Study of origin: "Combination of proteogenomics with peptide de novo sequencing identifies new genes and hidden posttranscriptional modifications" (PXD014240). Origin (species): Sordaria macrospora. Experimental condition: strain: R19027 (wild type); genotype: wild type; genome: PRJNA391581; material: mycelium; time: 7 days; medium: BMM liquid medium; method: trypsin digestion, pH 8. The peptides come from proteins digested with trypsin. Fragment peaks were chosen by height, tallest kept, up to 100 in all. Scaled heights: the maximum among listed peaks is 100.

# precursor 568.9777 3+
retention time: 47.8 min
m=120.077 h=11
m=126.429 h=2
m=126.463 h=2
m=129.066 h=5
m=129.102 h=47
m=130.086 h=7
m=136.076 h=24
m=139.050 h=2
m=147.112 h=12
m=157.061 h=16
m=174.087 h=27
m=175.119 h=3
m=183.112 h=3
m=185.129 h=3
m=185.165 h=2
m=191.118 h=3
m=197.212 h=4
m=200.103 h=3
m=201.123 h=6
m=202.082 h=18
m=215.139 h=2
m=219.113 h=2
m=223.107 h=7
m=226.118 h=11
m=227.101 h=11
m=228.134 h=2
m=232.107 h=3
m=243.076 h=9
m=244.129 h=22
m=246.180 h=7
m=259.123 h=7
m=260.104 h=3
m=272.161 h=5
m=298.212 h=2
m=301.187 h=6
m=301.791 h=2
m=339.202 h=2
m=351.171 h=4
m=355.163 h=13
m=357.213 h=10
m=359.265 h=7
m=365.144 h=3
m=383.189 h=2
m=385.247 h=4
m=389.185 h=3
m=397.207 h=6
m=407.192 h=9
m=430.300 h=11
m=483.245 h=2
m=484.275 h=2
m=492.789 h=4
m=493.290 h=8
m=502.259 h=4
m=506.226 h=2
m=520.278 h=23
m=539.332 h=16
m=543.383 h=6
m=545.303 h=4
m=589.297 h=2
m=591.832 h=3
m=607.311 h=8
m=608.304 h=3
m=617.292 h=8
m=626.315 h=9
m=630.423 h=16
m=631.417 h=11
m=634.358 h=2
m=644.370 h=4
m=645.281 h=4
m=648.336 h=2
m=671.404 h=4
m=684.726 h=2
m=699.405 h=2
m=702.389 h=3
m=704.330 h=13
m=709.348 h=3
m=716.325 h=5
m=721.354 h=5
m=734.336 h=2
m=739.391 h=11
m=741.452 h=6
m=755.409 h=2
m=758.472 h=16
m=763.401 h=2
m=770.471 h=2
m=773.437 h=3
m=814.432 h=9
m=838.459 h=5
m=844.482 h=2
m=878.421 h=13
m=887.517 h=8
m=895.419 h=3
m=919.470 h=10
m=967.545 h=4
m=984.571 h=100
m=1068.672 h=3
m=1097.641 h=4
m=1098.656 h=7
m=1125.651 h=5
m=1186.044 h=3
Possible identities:
  NSYDKIPEQSLALVK [firm]
Elemental formula: C76H125N19O25
Theoretical neutral mass: 1703.9094 Da
Intensity explained: 54%
Backbone bonds with an ion: 12 of 14
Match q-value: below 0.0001
From protein: Importin N-terminal domain-containing protein (SMACR_02551, A0A8S8ZGY0)
Residues: 86-100
Observed mass: 1703.911 Da
Residues whose order the peaks leave open: N1-S2, D4-K5
Peak identities:
129.102	y1-H2O
130.086	y1-NH3
136.076	imm(Y)
147.112	y1
174.087	a2
202.082	b2
246.180	y2
272.161	int(SLA)
298.212	int(LAL)
355.163	int(PEQ)
357.213	int(DKI)
359.265	y3
365.144	b3
407.192	int(YDK)
430.300	y4
484.275	y9-NH3(2+)
492.789	y9(2+)
520.278	int(YDKI)
543.383	y5
626.315	int(PEQSLA)
630.423	y6
704.330	b6-NH3
721.354	b6
741.452	y7-NH3
758.472	y7
887.517	y8
967.545	y9-NH3
984.571	y9
1097.641	y10